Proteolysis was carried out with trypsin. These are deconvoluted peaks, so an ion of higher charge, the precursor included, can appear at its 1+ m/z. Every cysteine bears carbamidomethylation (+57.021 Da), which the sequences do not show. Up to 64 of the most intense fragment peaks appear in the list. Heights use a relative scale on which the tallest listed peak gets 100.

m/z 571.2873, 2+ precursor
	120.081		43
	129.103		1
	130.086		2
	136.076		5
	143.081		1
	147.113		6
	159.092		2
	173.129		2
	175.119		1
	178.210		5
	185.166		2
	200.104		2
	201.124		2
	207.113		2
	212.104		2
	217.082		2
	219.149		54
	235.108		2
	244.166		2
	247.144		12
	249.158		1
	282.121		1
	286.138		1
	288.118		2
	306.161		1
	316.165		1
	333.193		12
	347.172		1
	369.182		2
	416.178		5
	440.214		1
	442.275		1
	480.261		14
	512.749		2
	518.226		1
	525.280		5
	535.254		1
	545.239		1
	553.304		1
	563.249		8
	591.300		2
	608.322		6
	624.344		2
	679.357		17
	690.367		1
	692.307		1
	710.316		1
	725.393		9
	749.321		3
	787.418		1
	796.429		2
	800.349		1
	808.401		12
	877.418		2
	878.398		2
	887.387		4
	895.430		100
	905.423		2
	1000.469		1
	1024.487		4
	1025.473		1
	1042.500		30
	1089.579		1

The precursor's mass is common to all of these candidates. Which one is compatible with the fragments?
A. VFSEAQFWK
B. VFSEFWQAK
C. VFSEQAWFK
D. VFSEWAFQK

(A)

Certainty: secure, 99%
Marked peaks:
895.430,y_7
219.149,a_2
120.081,imm. F
1042.500,y_8
679.357,y_5
480.261,y_3
808.401,y_6
247.144,b_2
333.193,y_2
608.322,y_4
147.113,y_1
416.178,internal SEAQ
1024.487,y_8-H2O
217.082,internal SE
207.113,internal FS-CO
877.418,y_7-H2O
235.108,internal FS
130.086,y_1-NH3
288.118,internal SEA
159.092,imm. W
200.104,internal AQ
878.398,y_7-NH3
512.749,y_8-H2O(2+)
1025.473,y_8-NH3
316.165,b_3-H2O
129.103,y_1-H2O
347.172,internal AQF